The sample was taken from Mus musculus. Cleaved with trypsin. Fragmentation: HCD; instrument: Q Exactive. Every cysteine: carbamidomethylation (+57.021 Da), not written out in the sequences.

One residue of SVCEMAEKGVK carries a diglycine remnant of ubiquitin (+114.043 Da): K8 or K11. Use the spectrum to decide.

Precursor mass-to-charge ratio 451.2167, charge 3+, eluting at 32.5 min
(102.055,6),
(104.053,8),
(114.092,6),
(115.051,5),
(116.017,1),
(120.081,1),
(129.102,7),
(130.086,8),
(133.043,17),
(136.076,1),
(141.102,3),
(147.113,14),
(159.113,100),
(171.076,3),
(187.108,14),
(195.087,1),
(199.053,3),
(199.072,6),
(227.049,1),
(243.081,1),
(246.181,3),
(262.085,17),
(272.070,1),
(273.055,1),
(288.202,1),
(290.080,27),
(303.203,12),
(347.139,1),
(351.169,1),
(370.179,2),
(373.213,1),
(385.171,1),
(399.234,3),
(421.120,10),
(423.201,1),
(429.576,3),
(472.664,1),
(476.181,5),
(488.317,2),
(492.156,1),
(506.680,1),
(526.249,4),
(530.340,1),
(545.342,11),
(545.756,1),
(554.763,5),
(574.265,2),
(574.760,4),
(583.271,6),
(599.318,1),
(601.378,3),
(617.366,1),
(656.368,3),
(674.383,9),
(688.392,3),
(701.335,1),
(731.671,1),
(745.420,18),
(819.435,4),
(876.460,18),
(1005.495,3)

The signal assigned to y1 at 147.113, y2 at 246.181 and y3 at 303.203 is compatible with K8 and not with K11. The peptide is SVCEMAEK(gg)GVK, with the modification on K8.

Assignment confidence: 0.99
Ions assigned: 102.06: imm E, 104.05: imm M, 129.10: y1-H2O, 130.09: y1-NH3, 133.04: imm C(cam), 147.11: y1, 159.11: a2, 187.11: b2, 246.18: y2, 262.09: int CE-CO, 272.07: int CE-H2O, 290.08: int CE, 303.20: y3, 347.14: b3, 373.21: y6++, 399.23: int K(gg)GV, 421.12: int CEM, 476.18: b4, 492.16: int CEMA, 545.34: y4, 574.27: y9-H2O++, 574.76: y9-NH3++, 583.27: y9++, 656.37: y5-H2O, 674.38: y5, 745.42: y6, 876.46: y7, 1005.50: y8